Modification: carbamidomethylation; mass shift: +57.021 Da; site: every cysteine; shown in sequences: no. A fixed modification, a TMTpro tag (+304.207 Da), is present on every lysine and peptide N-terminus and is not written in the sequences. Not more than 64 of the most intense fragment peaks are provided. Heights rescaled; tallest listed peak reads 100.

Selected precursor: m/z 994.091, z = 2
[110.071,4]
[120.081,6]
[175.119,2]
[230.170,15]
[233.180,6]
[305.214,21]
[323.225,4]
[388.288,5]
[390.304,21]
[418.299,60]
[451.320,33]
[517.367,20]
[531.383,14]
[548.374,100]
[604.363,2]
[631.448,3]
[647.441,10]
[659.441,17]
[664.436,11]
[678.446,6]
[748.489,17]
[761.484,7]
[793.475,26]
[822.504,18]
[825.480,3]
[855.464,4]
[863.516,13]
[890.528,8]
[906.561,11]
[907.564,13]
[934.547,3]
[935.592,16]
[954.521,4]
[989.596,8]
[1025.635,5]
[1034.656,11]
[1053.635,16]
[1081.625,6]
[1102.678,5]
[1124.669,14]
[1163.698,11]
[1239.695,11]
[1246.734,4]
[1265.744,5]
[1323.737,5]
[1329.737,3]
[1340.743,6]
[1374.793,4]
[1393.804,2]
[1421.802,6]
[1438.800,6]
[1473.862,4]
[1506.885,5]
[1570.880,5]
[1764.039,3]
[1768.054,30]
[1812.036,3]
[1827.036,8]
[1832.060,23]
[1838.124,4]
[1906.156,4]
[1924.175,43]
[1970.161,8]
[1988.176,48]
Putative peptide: IVFELFADTVPK, secure
PTMs: only the fixed ones | Molecular formula: C83[13C]14H153N15[15N]4O24 | Theoretical neutral mass: 1986.1687 Da | Explained intensity: 51% | Protein match: Peptidyl-prolyl cis-trans isomerase (PPIA, A0A9F2QTF1) | Species: Python bivittatus | Precursor neutral mass: 1986.167 Da
Identified fragments:
| m/z | ion |
|---|---|
| 120.081 | F immonium |
| 305.214 | cleaved tag |
| 390.304 | a1 |
| 418.299 | b1 |
| 451.320 | y1 |
| 517.367 | b2 |
| 548.374 | y2 |
| 647.441 | y3 |
| 664.436 | b3 |
| 748.489 | y4 |
| 793.475 | b4 |
| 863.516 | y5 |
| 906.561 | b5 |
| 934.547 | y6 |
| 1025.635 | a6 |
| 1053.635 | b6 |
| 1081.625 | y7 |
| 1124.669 | b7 |
| 1239.695 | b8 |
| 1323.737 | y9 |
| 1340.743 | b9 |
| 1421.802 | b10-H2O |

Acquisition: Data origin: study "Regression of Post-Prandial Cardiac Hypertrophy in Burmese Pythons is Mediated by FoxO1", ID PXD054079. In terms of species, the sample is from Python bivittatus. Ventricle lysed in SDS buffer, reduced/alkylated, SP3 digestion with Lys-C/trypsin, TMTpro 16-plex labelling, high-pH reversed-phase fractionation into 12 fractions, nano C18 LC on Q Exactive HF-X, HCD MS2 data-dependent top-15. The sample: material: heart ventricle tissue; mixed: pooled feeding timepoints (TMT multiplex). Enzyme: trypsin. The data come from Q Exactive HF-X. Note that fragments of known charge are reported as if singly charged.